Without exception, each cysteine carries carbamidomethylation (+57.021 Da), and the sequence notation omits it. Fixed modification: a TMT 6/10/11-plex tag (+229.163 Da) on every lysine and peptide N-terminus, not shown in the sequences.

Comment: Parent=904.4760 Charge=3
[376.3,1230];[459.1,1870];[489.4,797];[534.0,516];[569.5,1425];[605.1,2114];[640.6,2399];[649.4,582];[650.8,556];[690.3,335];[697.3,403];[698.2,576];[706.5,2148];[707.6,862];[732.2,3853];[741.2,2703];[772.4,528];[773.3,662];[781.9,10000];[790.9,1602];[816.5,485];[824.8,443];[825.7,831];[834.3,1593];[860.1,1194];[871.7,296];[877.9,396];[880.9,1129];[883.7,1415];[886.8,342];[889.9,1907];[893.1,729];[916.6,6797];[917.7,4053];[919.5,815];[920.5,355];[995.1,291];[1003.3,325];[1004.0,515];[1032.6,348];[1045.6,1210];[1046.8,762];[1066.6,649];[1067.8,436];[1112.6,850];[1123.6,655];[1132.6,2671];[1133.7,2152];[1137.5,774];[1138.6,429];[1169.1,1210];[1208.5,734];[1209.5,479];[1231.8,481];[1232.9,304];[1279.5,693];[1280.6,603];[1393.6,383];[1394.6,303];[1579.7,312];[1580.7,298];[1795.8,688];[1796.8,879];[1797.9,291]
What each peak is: 376.3 (y1 +K), 489.4 (y2 +I), 649.4 (y3 +C), 706.5 (y4 +G), 916.6 (y6 +PI), 459.1 (y6++), 1045.6 (y7 +E), 1132.6 (y8 +S), 1231.8 (y9 +V), 690.3 (b4), 919.5 (b7 +TGA), 1066.6 (b8 +F), 1137.5 (b9 +A), 569.5 (b9++), 1208.5 (b10 +A), 605.1 (b10++), 1279.5 (b11 +A), 640.6 (b11++), 1393.6 (b12 +N), 697.3 (b12++), 741.2 (b13++ +S), 1579.7 (b14 +V), 834.3 (b15++ +S), 1795.8 (b16 +E), 732.2 (b13-H2O++), 889.9 (b16-H2O++ or b16-NH3++), 707.6 (y4 isotope), 917.7 (y6 isotope), 920.5 (b7 isotope), 1046.8 (y7 isotope), 1133.7 (y8 isotope), 1138.6 (b9 isotope), 1209.5 (b10 isotope), 1232.9 (y9 isotope), 1280.6 (b11 isotope), 1394.6 (b12 isotope), 1580.7 (b14 isotope), 1796.8 (b16 isotope)
Candidates, best first: {"SIEMTGAFAAANSVSEPIGCIK": "99%"}
Modified residues: only the fixed ones
Elemental formula: C112[13C]8H197N27[15N]2O37S2
Precursor mass error: -0.5 ppm
Matched intensity: 66%
Species: Saccharomyces cerevisiae
Measured neutral mass: 2710.406 Da
Order not shown by the fragments: S1-M4, T5-A7, P17-I18

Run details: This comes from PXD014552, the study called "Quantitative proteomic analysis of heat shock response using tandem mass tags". Source organism: Saccharomyces cerevisiae. Sample details: run type: fraction series; method: TMT 2-plex, multinotch SPS-MS3, Orbitrap Fusion; fraction: super-fraction 8. Fragment masses are of low resolution, good to about 0.5 m/z.